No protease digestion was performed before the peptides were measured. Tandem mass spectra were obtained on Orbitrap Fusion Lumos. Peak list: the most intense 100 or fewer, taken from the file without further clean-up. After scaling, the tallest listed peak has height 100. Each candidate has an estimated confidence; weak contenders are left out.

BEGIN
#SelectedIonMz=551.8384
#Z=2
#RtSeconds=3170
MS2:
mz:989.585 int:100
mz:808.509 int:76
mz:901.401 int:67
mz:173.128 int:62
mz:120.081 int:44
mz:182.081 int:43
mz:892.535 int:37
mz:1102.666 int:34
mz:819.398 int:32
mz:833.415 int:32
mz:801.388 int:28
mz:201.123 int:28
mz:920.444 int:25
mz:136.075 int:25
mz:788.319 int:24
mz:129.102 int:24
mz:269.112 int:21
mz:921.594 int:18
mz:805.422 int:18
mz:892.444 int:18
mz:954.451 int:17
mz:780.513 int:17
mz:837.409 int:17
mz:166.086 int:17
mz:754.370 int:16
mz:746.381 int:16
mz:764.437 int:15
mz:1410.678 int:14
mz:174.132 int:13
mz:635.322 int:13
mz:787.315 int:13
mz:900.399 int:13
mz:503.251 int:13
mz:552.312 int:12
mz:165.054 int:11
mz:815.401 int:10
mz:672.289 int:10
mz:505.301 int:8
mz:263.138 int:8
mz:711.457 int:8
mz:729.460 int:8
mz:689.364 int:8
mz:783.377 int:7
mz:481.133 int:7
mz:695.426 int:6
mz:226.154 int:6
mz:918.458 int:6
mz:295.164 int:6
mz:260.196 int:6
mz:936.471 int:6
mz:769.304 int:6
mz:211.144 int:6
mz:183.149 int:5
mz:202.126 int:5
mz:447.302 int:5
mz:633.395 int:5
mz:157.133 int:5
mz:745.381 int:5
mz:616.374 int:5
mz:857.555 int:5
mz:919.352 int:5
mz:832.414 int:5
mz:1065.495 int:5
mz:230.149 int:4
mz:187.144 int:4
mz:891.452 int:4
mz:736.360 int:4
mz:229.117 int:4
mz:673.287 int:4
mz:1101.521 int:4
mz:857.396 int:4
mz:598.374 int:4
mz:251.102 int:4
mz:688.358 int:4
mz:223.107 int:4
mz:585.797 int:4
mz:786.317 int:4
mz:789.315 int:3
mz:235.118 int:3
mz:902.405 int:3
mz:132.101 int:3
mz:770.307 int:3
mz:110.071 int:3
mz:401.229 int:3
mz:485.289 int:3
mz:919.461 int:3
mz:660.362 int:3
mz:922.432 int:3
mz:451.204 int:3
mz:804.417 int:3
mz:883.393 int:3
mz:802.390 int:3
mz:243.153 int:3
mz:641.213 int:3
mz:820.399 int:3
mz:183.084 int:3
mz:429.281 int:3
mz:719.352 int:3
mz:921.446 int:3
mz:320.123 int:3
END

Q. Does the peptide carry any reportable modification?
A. No, there is none to report.

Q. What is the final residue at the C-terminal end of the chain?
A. The residue is tyrosine (Y).

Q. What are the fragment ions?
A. 136.075 Imm-Y, 182.081 y1, 183.084 y1 iso1, 183.149 a2, 211.144 b2, 295.164 y2, 485.289 PKMK internal, 505.301 y4, 598.374 b5, 616.374 y5-NH3, 633.395 y5, 695.426 b6, 764.437 y6, 780.513 a7, 808.509 b7, 892.535 y7, 921.594 b8, 989.585 y8, 1102.666 prec

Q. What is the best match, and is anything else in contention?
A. LPKMKPLLY
P(correct): 0.99

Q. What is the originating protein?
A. Beta-galactosidase (GLB1, P16278, Homo sapiens), residues 166 to 174.